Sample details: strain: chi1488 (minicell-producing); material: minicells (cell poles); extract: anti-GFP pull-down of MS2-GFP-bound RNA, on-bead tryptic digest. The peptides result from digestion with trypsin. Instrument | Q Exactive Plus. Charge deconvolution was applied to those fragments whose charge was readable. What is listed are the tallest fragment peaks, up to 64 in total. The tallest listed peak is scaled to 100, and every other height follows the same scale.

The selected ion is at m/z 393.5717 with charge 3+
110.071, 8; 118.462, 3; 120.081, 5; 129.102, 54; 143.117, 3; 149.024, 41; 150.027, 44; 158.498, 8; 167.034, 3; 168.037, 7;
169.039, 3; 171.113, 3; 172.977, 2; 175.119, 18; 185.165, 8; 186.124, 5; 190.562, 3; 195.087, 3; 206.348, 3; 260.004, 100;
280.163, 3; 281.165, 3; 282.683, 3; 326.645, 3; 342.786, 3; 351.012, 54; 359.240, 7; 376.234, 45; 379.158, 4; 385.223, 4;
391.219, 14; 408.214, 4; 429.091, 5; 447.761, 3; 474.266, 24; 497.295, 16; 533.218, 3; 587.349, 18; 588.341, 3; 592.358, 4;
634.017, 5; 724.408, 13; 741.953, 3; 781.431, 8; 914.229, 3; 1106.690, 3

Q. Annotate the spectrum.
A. imm. H 110.07, y(1) 175.12, b(2) 186.12, y(7)^2 391.22, y(8)^2 447.76, y(4) 474.27, y(9)^2 497.30, y(5) 587.35, b(6) 592.36, y(6) 724.41, y(7) 781.43

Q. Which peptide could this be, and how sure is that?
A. GKVLGHLGLER
Chance of being right: 0.99

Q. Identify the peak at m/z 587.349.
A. The signal at m/z 587.349 is annotated y(5): the last 5 residues (LGLER), charge 1+.

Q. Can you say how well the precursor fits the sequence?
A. With a calculated m/z of 393.5717, the error comes to +0.1 ppm.

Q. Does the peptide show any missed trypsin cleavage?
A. missed=1; after K2.